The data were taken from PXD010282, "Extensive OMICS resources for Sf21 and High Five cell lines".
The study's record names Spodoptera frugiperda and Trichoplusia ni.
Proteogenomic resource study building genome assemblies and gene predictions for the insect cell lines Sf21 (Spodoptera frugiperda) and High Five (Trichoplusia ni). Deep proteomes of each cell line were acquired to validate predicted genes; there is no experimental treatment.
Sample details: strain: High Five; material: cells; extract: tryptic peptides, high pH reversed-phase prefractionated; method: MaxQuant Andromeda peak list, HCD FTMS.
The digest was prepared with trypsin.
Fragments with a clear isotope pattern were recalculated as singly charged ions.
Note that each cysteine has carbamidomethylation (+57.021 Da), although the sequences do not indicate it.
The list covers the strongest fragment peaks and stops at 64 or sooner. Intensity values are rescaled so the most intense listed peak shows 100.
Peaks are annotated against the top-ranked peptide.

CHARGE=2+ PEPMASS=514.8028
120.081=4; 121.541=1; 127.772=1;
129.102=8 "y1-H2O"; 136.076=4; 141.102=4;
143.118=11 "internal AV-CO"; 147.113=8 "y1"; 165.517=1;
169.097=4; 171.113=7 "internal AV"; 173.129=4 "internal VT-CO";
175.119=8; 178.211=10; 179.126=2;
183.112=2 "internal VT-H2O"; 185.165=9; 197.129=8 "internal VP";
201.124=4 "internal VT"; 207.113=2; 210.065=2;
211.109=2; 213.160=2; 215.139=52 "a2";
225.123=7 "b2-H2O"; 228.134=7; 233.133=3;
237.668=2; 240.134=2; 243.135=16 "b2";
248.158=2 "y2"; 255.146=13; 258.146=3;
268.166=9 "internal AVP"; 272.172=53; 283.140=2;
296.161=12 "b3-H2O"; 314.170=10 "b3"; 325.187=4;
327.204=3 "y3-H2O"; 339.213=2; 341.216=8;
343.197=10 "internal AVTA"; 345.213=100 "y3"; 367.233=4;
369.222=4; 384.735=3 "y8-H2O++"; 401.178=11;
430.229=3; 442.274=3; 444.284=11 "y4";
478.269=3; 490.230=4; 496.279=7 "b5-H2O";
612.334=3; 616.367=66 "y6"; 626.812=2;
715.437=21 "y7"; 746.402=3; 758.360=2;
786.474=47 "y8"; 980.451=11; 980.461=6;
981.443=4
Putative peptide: ELAVTAVPTK
Est. probability: 0.99
Mods: none
Formula: C46H81N11O15
Calculated monoisotopic mass: 1027.5914 Da
Error: -0.3 ppm
Explained intensity: 66%
Backbone bonds with an ion: 7 of 9
From protein: Pulmonary surfactant-associated protein B (LOC113497828, A0A7E5VYH6)
Protein's organism: Trichoplusia ni
Order taken from the database: E1-L2, T5-A6